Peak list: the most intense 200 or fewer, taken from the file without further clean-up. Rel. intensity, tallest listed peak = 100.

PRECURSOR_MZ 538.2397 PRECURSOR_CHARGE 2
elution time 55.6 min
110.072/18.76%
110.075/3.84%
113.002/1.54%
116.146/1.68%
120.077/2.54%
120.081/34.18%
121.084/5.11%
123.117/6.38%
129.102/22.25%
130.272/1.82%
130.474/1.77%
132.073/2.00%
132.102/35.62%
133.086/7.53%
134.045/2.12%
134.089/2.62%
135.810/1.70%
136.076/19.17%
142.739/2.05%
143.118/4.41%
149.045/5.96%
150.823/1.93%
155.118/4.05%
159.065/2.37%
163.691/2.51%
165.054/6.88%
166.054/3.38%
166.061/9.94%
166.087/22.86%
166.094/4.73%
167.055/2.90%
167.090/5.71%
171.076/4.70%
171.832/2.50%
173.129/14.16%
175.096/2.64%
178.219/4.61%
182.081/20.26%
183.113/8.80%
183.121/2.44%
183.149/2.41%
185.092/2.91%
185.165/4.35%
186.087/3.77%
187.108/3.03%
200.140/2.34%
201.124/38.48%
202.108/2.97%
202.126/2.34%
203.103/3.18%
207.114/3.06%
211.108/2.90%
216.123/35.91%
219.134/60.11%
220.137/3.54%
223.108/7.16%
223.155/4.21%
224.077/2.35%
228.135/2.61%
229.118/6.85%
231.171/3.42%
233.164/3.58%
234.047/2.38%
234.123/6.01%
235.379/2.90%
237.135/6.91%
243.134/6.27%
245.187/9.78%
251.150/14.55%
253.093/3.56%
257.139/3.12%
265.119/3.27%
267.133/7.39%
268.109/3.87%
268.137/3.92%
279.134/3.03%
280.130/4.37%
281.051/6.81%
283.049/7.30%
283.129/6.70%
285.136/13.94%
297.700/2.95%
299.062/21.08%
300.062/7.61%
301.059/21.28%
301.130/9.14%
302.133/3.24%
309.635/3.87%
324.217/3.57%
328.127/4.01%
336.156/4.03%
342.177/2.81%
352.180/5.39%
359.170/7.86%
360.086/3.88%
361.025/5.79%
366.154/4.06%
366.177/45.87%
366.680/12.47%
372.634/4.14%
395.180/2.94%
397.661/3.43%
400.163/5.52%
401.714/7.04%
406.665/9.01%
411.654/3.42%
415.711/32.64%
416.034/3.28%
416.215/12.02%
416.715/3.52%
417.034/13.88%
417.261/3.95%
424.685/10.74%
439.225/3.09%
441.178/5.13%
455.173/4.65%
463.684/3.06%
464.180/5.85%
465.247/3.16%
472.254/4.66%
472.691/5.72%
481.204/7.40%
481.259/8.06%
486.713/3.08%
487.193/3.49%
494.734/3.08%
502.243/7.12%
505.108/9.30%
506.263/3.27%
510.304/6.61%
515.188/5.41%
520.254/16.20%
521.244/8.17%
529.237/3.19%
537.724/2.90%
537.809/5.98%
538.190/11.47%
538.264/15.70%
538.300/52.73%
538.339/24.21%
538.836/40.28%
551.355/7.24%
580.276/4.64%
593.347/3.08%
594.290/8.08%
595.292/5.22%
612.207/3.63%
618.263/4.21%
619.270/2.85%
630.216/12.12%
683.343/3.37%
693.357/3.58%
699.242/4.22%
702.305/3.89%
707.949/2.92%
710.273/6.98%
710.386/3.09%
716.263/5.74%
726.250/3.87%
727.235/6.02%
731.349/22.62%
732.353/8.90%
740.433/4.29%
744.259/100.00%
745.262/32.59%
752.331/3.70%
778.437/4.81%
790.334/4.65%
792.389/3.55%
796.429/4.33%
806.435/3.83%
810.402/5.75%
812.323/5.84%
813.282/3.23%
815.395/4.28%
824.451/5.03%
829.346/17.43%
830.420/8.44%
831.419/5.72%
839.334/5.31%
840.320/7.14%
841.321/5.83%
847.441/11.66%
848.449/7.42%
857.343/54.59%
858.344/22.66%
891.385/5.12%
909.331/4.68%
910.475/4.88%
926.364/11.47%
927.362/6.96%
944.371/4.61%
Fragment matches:
mz,ion
132.102,y_1 +L
219.134,y_2 +S
285.136,b_2 +FH
400.163,b_3 +D
515.188,b_4 +D
630.216,b_5 +D
744.259,b_6 +N
372.634,b_6²⁺
857.343,b_7 +L
944.371,b_8 +S
472.691,b_8²⁺
201.124,y_2-H2O
612.207,b_5-H2O
726.250,b_6-H2O
727.235,b_6-NH3
839.334,b_7-H2O
840.320,b_7-NH3
926.364,b_8-H2O
463.684,b_8-H2O²⁺
464.180,b_8-NH3²⁺
257.139,a_2
487.193,a_4
716.263,a_6
829.346,a_7
529.237,precursor-H2O²⁺
110.072,imm. H
120.081,imm. F
121.084,imm. F isotope
202.126,y_2-H2O isotope
220.137,y_2 isotope
745.262,b_6 isotope
841.321,b_7-NH3 isotope
858.344,b_7 isotope
927.362,b_8-H2O isotope
ID: FHDDDNLSL, 99%
Mods: none | Chemical formula: C46H66N12O18 | Precursor mass error: +2.8 ppm | Bond coverage: 7 of 8 | Protein match: CWF19-like protein 2 (CWF19L2, Q2TBE0) | Location: 591-599 | Organism: Homo sapiens | Measured neutral mass: 1074.465 Da | Stretches of unproven order: F1-H2

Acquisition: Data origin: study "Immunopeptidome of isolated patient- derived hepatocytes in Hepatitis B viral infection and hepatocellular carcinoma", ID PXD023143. Biological source: Homo sapiens. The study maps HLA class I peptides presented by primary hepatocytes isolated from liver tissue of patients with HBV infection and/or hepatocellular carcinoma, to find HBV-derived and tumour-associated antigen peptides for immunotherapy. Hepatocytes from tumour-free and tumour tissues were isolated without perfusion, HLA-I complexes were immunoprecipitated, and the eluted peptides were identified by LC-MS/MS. Sample details: extract: HLA-I bound peptides (immunoprecipitation). Data were acquired on peptides that had not been treated with a protease. Spectra were acquired by HCD fragmentation; the instrument was Orbitrap Fusion Lumos.